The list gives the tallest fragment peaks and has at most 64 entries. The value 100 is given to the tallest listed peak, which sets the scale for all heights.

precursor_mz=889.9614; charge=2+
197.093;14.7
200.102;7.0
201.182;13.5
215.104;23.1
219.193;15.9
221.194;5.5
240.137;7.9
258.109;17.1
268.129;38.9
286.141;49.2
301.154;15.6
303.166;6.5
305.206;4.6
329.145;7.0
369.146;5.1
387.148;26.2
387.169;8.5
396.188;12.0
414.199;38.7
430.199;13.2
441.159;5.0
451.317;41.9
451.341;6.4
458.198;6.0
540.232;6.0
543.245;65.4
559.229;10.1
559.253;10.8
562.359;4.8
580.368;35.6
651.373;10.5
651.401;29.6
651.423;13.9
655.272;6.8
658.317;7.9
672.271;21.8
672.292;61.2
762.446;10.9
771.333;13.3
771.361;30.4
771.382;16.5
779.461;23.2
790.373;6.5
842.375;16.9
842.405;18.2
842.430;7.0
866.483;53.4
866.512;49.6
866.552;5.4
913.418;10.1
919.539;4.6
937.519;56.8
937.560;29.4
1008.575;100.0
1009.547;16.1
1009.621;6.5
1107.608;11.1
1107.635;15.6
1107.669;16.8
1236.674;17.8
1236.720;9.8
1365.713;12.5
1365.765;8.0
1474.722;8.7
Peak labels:
1008.575,y7
543.245,b5
672.292,b6
937.519,y6
866.483,y5
286.141,b3
451.317,y1
268.129,b3-H2O
414.199,b4
580.368,y2
771.361,b7
651.401,y3
779.461,y4
215.104,b2
1236.674,y9
258.109,int. QE
842.375,b8
301.154,int. TAQ
1107.635,y8
197.093,b2-H2O
1365.713,y10
396.188,b4-H2O
913.418,b9
200.102,int. AQ
329.145,int. AQE
562.359,y2-H2O
Proposed peptide: [Acetyl]-ATAQEEVAASQAEK[iTRAQ8plex]
Match confidence: near certain
Also possible: n/a
PTMs: acetylation on the N-terminus and an iTRAQ 8-plex tag on K14
Monoisotopic mass: 1777.9001 Da
Bond coverage: 12 of 13
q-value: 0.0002
Observed mass: 1777.908 Da
Residues the ladder does not order: A1-T2

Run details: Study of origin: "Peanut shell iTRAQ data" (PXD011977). Organism of origin: Arachis hypogaea. For digestion, trypsin was used. Spectra were acquired on TripleTOF 5600.